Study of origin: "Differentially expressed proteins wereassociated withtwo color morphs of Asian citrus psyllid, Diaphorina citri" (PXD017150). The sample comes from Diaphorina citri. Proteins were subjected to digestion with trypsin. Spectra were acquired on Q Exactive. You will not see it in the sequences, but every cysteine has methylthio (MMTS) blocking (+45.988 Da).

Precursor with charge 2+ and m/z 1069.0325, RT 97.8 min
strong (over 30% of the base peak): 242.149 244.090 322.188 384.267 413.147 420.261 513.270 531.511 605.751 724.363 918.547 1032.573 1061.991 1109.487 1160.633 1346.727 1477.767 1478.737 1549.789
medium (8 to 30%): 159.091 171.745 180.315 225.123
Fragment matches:
| m/z | ion |
|---|---|
| 322.188 | y2 +FR |
| 918.547 | y8 |
| 1032.573 | y9 +N |
| 1160.633 | y10 +Q |
| 1346.727 | y11 +W |
| 1477.767 | y12 +M |
| 242.149 | b2 +LQ |
| 225.123 | b2-17 |
| 159.091 | W immonium |
Best match: LQDTMAMWQNLLDLAAFR
Confidence in the match: probable, 90%
Modifications: none
Elemental formula: C95H149N25O27S2
Precursor mass error: +0.4 ppm
Bond coverage: 7 of 17
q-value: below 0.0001
Protein match: Spectrin beta chain (LOC103507435, A0A1S3CZ92)
Position in protein: 719-736
Protein's organism: Diaphorina citri
Measured neutral mass: 2136.050 Da